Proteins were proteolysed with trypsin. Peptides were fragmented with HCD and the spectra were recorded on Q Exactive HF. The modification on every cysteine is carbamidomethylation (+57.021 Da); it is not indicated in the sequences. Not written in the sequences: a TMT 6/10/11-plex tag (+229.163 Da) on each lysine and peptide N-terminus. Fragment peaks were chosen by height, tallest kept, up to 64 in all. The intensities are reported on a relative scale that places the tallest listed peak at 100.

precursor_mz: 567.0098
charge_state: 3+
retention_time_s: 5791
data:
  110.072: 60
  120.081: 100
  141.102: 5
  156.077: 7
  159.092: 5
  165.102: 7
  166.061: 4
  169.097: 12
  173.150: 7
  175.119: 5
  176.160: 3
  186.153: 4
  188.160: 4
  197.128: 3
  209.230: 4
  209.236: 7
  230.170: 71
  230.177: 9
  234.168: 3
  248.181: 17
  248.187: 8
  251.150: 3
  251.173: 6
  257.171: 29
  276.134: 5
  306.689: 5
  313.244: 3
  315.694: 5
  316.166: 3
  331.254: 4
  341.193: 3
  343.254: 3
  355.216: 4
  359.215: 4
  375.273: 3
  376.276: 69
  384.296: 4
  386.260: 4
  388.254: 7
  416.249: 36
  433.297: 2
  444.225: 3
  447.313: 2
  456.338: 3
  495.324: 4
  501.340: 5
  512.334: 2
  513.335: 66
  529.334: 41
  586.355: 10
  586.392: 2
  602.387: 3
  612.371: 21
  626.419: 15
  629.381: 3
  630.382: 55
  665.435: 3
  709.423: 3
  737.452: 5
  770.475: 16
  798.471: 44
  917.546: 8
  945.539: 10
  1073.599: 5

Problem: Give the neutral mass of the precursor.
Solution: 1698.008 Da, from (m/z − 1.00728) × 3.

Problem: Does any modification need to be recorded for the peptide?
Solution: No, nothing to report.

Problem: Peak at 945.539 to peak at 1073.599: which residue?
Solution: Here the gap is 128.060, a match for glutamine (Q) with its residue mass of 128.059.

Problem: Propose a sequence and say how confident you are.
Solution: {"WITPAFQIHK": "almost certain, 99%"}

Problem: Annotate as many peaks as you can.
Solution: 110.072 = immonium H, 120.081 = immonium F, 141.102 = PA-CO internal, 159.092 = immonium W, 169.097 = PA internal, 230.170 = cleaved tag, 251.150 = IH internal, 257.171 = y2++, 276.134 = FQ internal, 316.166 = PAF internal, 376.276 = y1, 388.254 = a1, 416.249 = b1, 444.225 = PAFQ internal, 495.324 = y2-H2O, 501.340 = a2, 513.335 = y2, 529.334 = b2, 602.387 = a3, 612.371 = b3-H2O, 626.419 = y3, 630.382 = b3, 709.423 = b4-H2O, 737.452 = y4-NH3, 770.475 = a5, 798.471 = b5, 917.546 = a6, 945.539 = b6, 1073.599 = b7

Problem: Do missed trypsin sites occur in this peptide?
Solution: No, none.

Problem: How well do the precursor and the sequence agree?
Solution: +3.1 ppm, based on a calculated m/z of 567.0080.